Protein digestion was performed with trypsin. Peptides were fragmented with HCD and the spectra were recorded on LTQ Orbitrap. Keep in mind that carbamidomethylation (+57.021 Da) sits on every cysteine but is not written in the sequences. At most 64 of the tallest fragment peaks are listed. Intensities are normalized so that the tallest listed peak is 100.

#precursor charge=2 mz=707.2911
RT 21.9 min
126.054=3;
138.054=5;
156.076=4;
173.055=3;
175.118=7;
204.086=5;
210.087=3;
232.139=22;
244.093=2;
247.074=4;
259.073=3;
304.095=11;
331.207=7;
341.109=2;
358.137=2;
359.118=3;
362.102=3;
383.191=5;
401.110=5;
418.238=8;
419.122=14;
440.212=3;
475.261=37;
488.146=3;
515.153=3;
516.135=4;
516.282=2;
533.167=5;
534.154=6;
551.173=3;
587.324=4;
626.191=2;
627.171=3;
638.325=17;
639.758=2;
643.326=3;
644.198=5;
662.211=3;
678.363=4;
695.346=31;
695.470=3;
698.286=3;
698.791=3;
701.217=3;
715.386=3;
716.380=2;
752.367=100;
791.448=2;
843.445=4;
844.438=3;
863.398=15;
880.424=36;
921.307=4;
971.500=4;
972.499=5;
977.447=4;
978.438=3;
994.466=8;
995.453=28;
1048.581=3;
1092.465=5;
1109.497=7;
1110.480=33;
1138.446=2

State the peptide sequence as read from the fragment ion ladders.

With m/z 707.2911 and charge 2+, the precursor has a neutral mass of 1412.568 Da.

y fragments, read from the C-terminus, starting with one water and one proton (19.018):
y1 175.118: +156.100 = R
y2 232.139: +57.021 = G
y3 331.207: +99.068 = V
y4 418.238: +87.031 = S
y5 475.261: +57.023 = G
y6 638.325: +163.064 = Y
y7 695.346: +57.021 = G
y8 752.367: +57.021 = G
y9 880.424: +128.057 = Q
y10 995.453: +115.029 = tentatively D
y11 1110.480: +115.027 = D
From: last y ion; to: whole peptide (MH+); difference: 303.09 = unidentified residues

The b series goes from the N-terminus, and its starting value is a proton (1.007):
b2 173.055: +172.048 = a gap that fits D + G (order open)
b3 304.095: +131.040 = M
b4 419.122: +115.027 = D
b5 534.154: +115.032 = tentatively D
b6 662.211: +128.057 = Q

Reading, N- to C-terminus: [gap 172.048]MD[gap 115.032]QGGYGSVGR (unresolved stretches are given as masses).

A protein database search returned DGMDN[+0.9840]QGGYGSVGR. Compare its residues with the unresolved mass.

172.048 = DG (calculated 172.048)
115.032 = N[+0.9840] (calculated 115.027)
Whole peptide: calculated 1412.563 Da, measured 1412.568.

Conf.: fairly confident
Matched peaks: 173.055 -> b2 | 175.118 -> y1 | 232.139 -> y2 | 244.093 -> internal N[+0.9840]Q | 247.074 -> internal MD | 304.095 -> b3 | 331.207 -> y3 | 358.137 -> internal N[+0.9840]QGG | 359.118 -> internal DN[+0.9840]Q | 362.102 -> internal MDN[+0.9840] | 401.110 -> b4-H2O | 418.238 -> y4 | 419.122 -> b4 | 475.261 -> y5 | 516.135 -> b5-H2O | 534.154 -> b5 | 638.325 -> y6 | 644.198 -> b6-H2O | 662.211 -> b6 | 695.346 -> y7 | 698.286 -> parent-H2O²⁺ | 698.791 -> parent-H2O²⁺ 13C | 701.217 -> b7-H2O | 752.367 -> y8 | 863.398 -> y9-NH3 | 880.424 -> y9 | 921.307 -> b9-H2O | 977.447 -> y10-H2O | 995.453 -> y10 | 1092.465 -> y11-H2O | 1110.480 -> y11